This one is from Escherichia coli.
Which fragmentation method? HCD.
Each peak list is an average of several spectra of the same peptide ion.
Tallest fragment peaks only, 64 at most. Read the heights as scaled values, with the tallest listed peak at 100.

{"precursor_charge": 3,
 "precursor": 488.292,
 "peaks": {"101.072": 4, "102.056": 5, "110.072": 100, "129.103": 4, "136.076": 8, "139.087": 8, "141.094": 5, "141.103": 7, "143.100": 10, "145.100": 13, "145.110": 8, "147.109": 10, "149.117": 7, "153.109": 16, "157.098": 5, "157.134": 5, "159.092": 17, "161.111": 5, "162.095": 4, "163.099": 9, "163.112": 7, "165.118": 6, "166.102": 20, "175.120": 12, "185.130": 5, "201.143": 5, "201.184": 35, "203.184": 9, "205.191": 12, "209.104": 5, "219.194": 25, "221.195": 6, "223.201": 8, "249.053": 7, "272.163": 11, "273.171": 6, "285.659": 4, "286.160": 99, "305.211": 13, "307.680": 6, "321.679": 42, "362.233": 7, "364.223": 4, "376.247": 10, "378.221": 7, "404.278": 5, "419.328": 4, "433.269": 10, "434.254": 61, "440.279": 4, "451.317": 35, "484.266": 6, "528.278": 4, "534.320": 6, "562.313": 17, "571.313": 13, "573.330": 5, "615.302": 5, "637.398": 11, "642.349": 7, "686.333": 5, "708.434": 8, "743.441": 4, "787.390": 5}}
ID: (itraq8)-EHALAWK(itraq8)
ID confidence: 99%
Alternatives: none
Formula: C54[13C]14H107N17[15N]2O16
Calculated mass: 1461.8554 Da
Matched intensity: 52%
Backbone bonds with an ion: 6 of 6
Order not fixed by the main ion series: none
Fragment matches: 102.056: imm(E), 110.072: imm(H), 157.134: int(AL-CO), 159.092: imm(W), 185.130: int(AL), 209.104: int(HA), 286.160: b2 2+, 305.211: intact tag, 321.679: b3 2+, 378.221: b4 2+, 434.254: b1, 451.317: y1, 571.313: b2, 637.398: y2, 642.349: b3, 708.434: y3